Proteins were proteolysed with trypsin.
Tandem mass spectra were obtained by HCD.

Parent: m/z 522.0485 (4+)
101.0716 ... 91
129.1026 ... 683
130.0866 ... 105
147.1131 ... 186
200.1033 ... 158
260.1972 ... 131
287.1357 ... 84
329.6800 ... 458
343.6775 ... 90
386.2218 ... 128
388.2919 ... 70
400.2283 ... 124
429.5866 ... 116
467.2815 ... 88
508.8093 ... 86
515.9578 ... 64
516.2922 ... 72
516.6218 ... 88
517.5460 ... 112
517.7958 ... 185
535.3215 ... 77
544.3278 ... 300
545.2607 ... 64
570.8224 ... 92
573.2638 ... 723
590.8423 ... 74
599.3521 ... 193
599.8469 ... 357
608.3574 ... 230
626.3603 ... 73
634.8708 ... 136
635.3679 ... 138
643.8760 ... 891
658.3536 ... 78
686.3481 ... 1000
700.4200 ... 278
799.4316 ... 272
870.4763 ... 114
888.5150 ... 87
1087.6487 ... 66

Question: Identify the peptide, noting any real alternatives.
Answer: ASREEILAQAKENEKKLK
Posterior probability: 0.99

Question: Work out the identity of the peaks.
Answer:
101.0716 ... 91 [immonium Q]
129.1026 ... 683 [y1-H2O]
130.0866 ... 105 [y1-NH3]
147.1131 ... 186 [y1]
200.1033 ... 158 [AQ internal]
260.1972 ... 131 [y2]
287.1357 ... 84 [b5++]
329.6800 ... 458 [?]
343.6775 ... 90 [b6++]
386.2218 ... 128 [?]
388.2919 ... 70 [y3]
400.2283 ... 124 [?]
429.5866 ... 116 [y11+++]
467.2815 ... 88 [y12+++]
508.8093 ... 86 [y8++]
515.9578 ... 64 [?]
516.2922 ... 72 [?]
516.6218 ... 88 [?]
517.5460 ... 112 [prec-H2O++++]
517.7958 ... 185 [prec-NH3++++]
535.3215 ... 77 [y9-H2O++]
544.3278 ... 300 [y9++]
545.2607 ... 64 [?]
570.8224 ... 92 [?]
573.2638 ... 723 [b5]
590.8423 ... 74 [?]
599.3521 ... 193 [y10-H2O++]
599.8469 ... 357 [y10-NH3++]
608.3574 ... 230 [y10++]
626.3603 ... 73 [?]
634.8708 ... 136 [y11-H2O++]
635.3679 ... 138 [y11-NH3++]
643.8760 ... 891 [y11++]
658.3536 ... 78 [a6]
686.3481 ... 1000 [b6]
700.4200 ... 278 [y12++]
799.4316 ... 272 [b7]
870.4763 ... 114 [b8]
888.5150 ... 87 [y7]
1087.6487 ... 66 [y9]

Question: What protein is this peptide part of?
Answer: Myosin-9 (MYH9, P35579), residues 1659 to 1676.

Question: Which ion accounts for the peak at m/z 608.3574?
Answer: The m/z 608.3574 peak is y10++, meaning the last 10 residues (QAKENEKKLK), charge 2+.

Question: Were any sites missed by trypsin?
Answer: 4; cleavage was missed after R3, K11, K15 and K16.